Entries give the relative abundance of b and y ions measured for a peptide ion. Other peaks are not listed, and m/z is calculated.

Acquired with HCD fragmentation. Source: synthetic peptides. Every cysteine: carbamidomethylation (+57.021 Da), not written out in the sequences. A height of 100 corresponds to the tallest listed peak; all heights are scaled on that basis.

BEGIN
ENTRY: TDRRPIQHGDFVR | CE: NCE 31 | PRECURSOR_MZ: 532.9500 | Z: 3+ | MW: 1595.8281
ProductMz  INTENSITY  annotation
175.119  45  y1
265.146  6  b4 2+
365.685  14  y6 2+
370.214  5  b6 2+
373.183  3  b3
421.256  49  y3
429.714  1  y7 2+
434.243  7  b7 2+
502.773  5  b8 2+
529.284  3  b4
531.284  4  b9 2+
534.783  12  y9 2+
536.283  5  y4
588.797  100  b10 2+
593.304  28  y5
612.833  9  y10 2+
662.331  33  b11 2+
690.884  2  y11 2+
711.865  28  b12 2+
730.363  19  y6
858.422  4  y7
1068.558  4  y9
END

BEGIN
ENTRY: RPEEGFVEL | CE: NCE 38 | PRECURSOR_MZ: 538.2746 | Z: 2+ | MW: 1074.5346
ProductMz  INTENSITY  annotation
132.102  42  y1
254.161  8  b2
256.627  1  b4 2+
261.145  4  y2
285.138  1  b5 2+
358.672  1  b6 2+
383.204  5  b3
408.206  1  b7 2+
512.246  9  b4
569.268  35  b5
716.336  100  b6
815.405  38  b7
944.447  23  b8
END

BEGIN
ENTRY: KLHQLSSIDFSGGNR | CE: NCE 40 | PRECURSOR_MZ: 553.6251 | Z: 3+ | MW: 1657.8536
ProductMz  INTENSITY  annotation
175.119  30  y1
190.126  1  b3 2+
242.186  4  b2
245.622  1  y5 2+
254.156  4  b4 2+
289.162  3  y2
310.698  4  b5 2+
346.183  11  y3
354.214  6  b6 2+
379.245  11  b3
397.730  9  b7 2+
403.205  64  y4
490.237  100  y5
507.304  10  b4
511.785  6  b9 2+
620.388  8  b5
637.305  64  y6
707.420  6  b6
752.332  62  y7
794.452  13  b7
865.416  4  y8
907.536  2  b8
952.448  4  y9
1022.563  8  b9
1039.480  3  y10
END

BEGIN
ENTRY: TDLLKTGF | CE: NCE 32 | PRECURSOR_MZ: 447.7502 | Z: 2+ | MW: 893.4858
ProductMz  INTENSITY  annotation
166.086  74  y1
217.082  100  b2
223.108  10  y2
324.155  18  y3
330.166  19  b3
339.713  3  y6 2+
452.250  97  y4
565.334  88  y5
571.345  11  b5
678.419  52  y6
729.414  5  b7
793.445  20  y7
END

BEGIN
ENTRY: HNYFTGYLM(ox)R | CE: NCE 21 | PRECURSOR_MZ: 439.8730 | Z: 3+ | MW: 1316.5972
ProductMz  INTENSITY  annotation
175.119  6  y1
218.123  12  y3 2+
252.109  13  b2
281.624  5  b4 2+
299.655  24  y4 2+
322.154  34  y2
328.165  10  y5 2+
332.148  16  b5 2+
378.689  14  y6 2+
415.172  60  b3
435.238  100  y3
562.241  55  b4
598.302  39  y4
655.323  88  y5
663.289  10  b5
720.310  50  b6
756.371  16  y6
883.373  11  b7
END

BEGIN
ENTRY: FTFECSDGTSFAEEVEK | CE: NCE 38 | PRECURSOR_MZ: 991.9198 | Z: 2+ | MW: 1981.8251
ProductMz  INTENSITY  annotation
147.113  25  y1
249.123  100  b2
276.155  26  y2
375.224  24  y3
396.192  5  b3
504.266  35  y4
633.309  36  y5
704.346  36  y6
851.415  18  y7
938.447  22  y8
1096.516  30  y10
1298.575  6  y12
1458.605  5  y13
END

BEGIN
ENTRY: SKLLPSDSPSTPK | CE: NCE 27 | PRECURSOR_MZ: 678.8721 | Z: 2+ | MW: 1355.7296
ProductMz  INTENSITY  annotation
147.113  1  y1
216.134  20  b2
244.166  9  y2
329.218  19  b3
345.213  1  y3
432.245  1  y4
442.302  42  b4
458.225  5  y9 2+
514.767  2  y10 2+
529.298  3  y5
539.355  1  b5
616.330  7  y6
626.387  1  b6
635.356  2  y12 2+
731.357  1  y7
741.414  3  b7
818.389  3  y8
828.446  1  b8
915.442  100  y9
1012.531  1  b10
1028.526  19  y10
1113.579  3  b11
1141.610  16  y11
END